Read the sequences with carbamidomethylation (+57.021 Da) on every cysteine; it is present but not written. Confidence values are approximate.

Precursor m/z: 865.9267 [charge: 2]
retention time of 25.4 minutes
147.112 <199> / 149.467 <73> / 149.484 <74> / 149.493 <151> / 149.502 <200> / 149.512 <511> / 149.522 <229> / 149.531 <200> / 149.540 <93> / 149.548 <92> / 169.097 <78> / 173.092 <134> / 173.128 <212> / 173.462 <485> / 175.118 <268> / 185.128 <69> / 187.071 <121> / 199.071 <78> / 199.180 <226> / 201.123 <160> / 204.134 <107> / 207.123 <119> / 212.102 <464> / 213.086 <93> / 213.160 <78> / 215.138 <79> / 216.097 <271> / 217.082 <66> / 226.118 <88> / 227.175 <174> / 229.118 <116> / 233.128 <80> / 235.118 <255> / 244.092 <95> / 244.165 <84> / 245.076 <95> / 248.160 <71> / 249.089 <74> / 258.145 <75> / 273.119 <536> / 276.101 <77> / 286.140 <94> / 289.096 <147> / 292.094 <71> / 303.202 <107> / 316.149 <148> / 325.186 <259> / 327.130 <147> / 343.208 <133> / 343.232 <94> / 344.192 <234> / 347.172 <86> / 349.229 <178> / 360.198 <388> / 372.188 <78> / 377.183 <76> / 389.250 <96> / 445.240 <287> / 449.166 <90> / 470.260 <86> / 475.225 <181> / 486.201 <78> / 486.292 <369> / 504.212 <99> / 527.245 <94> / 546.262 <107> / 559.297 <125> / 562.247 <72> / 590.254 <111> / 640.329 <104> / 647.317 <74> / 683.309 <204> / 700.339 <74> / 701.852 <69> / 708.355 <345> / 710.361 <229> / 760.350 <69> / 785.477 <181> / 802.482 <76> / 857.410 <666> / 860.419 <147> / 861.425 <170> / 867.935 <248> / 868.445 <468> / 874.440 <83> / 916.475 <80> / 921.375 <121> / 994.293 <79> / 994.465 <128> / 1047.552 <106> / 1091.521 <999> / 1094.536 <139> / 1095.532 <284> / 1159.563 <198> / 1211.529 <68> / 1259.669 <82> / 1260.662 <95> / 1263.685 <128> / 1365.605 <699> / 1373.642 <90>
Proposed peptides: {"TVDPNLPHPAVDDQGR": 0.99}
Modifications: none
Elemental formula: C73H115N23O26
Intensity explained: 27%
Bond coverage: 11 of 15
Residues the ladder does not order: T1-V2, P4-N5, A10-V11, Q14-G15
Annotated peaks:
mz,ion
173.128,a2
175.118,y1
201.123,b2
286.140,int AVD
316.149,b3
325.186,int PNL
327.130,int DPN
360.198,y3
475.225,y4
527.245,b5
546.262,y10++
559.297,int PNLPH
590.254,y5
640.329,b6
708.355,y13++
760.350,y7
857.410,y8
874.440,b8
994.465,y9
1091.521,y10

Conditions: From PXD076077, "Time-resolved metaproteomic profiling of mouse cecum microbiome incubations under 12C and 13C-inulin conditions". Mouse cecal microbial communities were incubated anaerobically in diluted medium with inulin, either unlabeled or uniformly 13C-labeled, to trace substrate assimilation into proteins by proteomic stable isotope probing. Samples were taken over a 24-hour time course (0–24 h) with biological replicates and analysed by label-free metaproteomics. Peptides were produced with trypsin as the protease. Tandem mass spectra were obtained on Orbitrap Fusion by means of HCD fragmentation.